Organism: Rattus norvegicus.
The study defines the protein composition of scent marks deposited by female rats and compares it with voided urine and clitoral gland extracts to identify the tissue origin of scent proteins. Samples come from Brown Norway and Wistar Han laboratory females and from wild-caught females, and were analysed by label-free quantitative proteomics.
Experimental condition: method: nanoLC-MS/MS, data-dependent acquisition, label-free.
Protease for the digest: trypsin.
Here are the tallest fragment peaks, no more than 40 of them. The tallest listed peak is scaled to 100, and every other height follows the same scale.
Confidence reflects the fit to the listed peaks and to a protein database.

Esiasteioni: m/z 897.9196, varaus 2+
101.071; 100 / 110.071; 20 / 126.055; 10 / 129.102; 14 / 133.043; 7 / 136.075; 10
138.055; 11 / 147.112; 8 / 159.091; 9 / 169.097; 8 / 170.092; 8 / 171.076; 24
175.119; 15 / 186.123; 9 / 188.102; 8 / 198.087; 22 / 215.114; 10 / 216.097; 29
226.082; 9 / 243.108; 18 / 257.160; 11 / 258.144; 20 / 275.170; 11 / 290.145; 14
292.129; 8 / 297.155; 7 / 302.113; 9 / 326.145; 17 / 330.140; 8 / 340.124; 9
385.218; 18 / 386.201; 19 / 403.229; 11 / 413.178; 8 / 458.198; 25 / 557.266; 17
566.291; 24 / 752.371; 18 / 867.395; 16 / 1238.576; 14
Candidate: (cam)-ASQNVGTNVDWYQQK [75%]
Measured neutral mass: 1793.825 Da
Matched peaks: a1 = 101.071, y1-H2O = 129.102, imm Y = 136.075, y1 = 147.112, imm W = 159.091, a2 = 188.102, b2-H2O = 198.087, int QN-CO = 215.114, b2 = 216.097, int QN = 243.108, y2-H2O = 257.160, y2-NH3 = 258.144, y2 = 275.170, int YQ = 292.129, int DW = 302.113, b3-H2O = 326.145, int SQN = 330.140, y3-H2O = 385.218, y3-NH3 = 386.201, y3 = 403.229, b4 = 458.198, b5 = 557.266, y4 = 566.291, y5 = 752.371, y6 = 867.395, y10 = 1238.576